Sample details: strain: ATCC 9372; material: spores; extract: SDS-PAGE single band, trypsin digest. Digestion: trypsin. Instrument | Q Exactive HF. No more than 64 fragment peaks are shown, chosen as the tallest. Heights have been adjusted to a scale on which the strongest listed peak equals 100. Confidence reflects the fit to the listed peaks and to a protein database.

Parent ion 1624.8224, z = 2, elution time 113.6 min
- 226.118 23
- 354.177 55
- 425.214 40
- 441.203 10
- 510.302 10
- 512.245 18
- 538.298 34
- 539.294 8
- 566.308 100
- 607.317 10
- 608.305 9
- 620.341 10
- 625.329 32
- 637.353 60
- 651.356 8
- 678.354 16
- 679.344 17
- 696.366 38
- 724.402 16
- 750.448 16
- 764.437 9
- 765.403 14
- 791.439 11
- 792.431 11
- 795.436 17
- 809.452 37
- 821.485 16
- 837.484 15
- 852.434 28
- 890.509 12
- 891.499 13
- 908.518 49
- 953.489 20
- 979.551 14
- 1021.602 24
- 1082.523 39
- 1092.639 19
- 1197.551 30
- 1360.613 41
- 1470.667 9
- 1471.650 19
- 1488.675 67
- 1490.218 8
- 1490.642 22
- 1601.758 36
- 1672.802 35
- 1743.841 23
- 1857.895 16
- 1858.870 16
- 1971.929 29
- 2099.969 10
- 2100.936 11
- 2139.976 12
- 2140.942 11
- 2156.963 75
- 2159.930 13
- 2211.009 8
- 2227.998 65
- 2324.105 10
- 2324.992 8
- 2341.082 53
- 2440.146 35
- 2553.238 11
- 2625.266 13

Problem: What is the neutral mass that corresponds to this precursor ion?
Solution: 3247.630 Da, calculated as (m/z − 1.00728) × 2.

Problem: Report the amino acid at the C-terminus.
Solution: R, arginine.

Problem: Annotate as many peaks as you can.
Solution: 226.118 is int(PQ), 354.177 is int(PQQ), 425.214 is int(PQQA), 538.298 is int(PQQAI), 566.308 is y4+, 607.317 is b6-H2O+, 608.305 is b6-NH3+, 625.329 is b6+, 678.354 is b7-H2O+, 679.344 is b7-NH3+, 696.366 is b7+, 765.403 is y6+, 791.439 is b8-H2O+, 792.431 is b8-NH3+, 809.452 is b8+, 852.434 is y7+, 890.509 is b9-H2O+, 891.499 is b9-NH3+, 908.518 is b9+, 953.489 is y8+, 1021.602 is b10+, 1082.523 is y9+, 1092.639 is b11+, 1197.551 is y10+, 1360.613 is y11+, 1470.667 is y12-H2O+, 1471.650 is y12-NH3+, 1488.675 is y12+, 1601.758 is y13+, 1672.802 is y14+, 1743.841 is y15+, 1971.929 is y17+, 2099.969 is y18+, 2139.976 is y19-NH3+, 2211.009 is y20-NH3+, 2324.105 is y21-NH3+

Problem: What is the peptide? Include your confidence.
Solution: ALSPQQAIVLAGQNNAAIQYDETSQAPFFR
Assignment confidence: almost certain, 99%

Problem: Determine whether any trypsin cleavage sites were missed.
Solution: None were missed.

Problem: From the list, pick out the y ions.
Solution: y4, y6, y7, y8, y9, y10, y11, y12, y13, y14, y15, y17 and y18.

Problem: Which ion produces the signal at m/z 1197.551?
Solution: The ion y10+ accounts for m/z 1197.551: the last 10 residues (DETSQAPFFR), charge 1+.